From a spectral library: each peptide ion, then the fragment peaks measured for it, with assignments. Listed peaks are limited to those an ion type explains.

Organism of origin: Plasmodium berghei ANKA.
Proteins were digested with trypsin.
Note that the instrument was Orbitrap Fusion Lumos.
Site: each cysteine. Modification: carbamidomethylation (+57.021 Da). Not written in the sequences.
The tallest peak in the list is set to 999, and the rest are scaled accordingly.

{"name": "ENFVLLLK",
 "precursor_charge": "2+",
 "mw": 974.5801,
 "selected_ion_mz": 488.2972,
 "mz_array": [102.055,120.081,129.102,130.086,147.113,199.181,213.160,219.150,226.083,227.176,242.188,244.094,247.145,260.198,326.245,360.230,373.152,373.282,472.220,473.313,486.367,585.436,732.505],
 "intensity_array": [179,579,201,182,508,158,81,95,299,279,73,171,116,578,117,176,244,477,150,90,999,389,340],
 "ann": ["a1","imm. F","y1-H2O","y1-NH3","y1","internal LL-CO","internal VL","internal FV-CO","b2-H2O","internal LL","y2-H2O","b2","internal FV","y2","internal VLL","internal FVL","b3-H2O","y3","b4-H2O","internal FVLL","y4","y5","y6"]}
Conf.: very strong

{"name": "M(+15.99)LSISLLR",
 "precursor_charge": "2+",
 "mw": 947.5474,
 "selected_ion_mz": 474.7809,
 "mz_array": [175.119,197.129,233.133,261.127,288.203,330.149,348.158,401.289,442.783,465.777,488.321,601.406,688.438,801.522],
 "intensity_array": [118,83,665,237,92,76,65,59,168,54,278,224,999,134],
 "ann": ["y1","b2-CH4SO","a2","b2","y2","b3-H2O","b3","y3","precursor-CH4SO++","precursor-H2O++","y4","y5","y6","y7"]}
Conf.: very strong

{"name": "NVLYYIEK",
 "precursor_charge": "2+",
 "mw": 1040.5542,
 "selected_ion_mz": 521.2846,
 "mz_array": [129.103,136.076,147.113,186.124,214.119,249.161,258.146,276.157,277.156,299.140,327.136,327.203,389.241,406.200,440.221,552.307,569.266,715.371,828.456],
 "intensity_array": [42,81,106,999,324,63,99,148,181,44,107,49,129,40,243,165,26,258,487],
 "ann": ["y1-H2O","imm. Y","y1","a2","b2","internal LY-CO","y2-H2O","y2","internal LY","internal YY-CO","internal YY","b3","y3","internal YIE","internal LYY","y4","internal YYIE","y5","y6"]}
Conf.: very strong

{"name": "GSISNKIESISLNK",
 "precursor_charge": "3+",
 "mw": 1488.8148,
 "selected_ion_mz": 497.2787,
 "mz_array": [129.102,130.086,145.061,147.113,173.129,201.124,228.135,240.135,243.146,244.130,258.146,261.157,330.178,374.241,443.263,461.274,516.311,573.333,573.834,574.358,607.844,608.341,616.848,661.391,673.390,772.422,790.434,903.518],
 "intensity_array": [999,202,266,358,506,261,183,260,182,190,130,706,185,122,290,791,305,128,164,202,149,293,747,596,140,184,726,692],
 "ann": ["y1-H2O","y1-NH3","b2","y1","internal SI-CO","internal SI","internal LN","b3-H2O","y2-H2O","y2-NH3","b3","y2","internal SNK","y3","y4-H2O","y4","y9++","y10++","y10++ isotope","y5","y11-H2O++","y11-NH3++","y11++","y6","y12++","y7-H2O","y7","y8"]}
Conf.: very strong

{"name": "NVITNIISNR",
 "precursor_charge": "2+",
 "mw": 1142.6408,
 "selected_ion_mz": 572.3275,
 "mz_array": [186.124,187.145,214.119,215.140,327.204,329.184,376.195,489.281,602.364,716.409,817.456,930.539],
 "intensity_array": [999,69,546,60,95,67,100,248,94,241,781,759],
 "ann": ["a2","internal IT-CO","b2","internal IT","b3","internal ITN","y3","y4","y5","y6","y7","y8"]}
Conf.: very strong

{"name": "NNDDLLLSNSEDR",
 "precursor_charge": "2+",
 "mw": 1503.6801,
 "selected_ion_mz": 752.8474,
 "mz_array": [175.119,212.067,229.094,230.078,290.146,344.122,345.105,442.123,459.148,668.291,707.298,820.383,933.466,1046.547,1161.574,1276.600],
 "intensity_array": [173,134,193,95,152,95,110,226,215,139,870,999,778,330,255,206],
 "ann": ["y1","b2-NH3","b2","internal ND","y2","b3","internal NDD","b4-NH3","b4","b6-NH3","y6","y7","y8","y9","y10","y11"]}
Conf.: very strong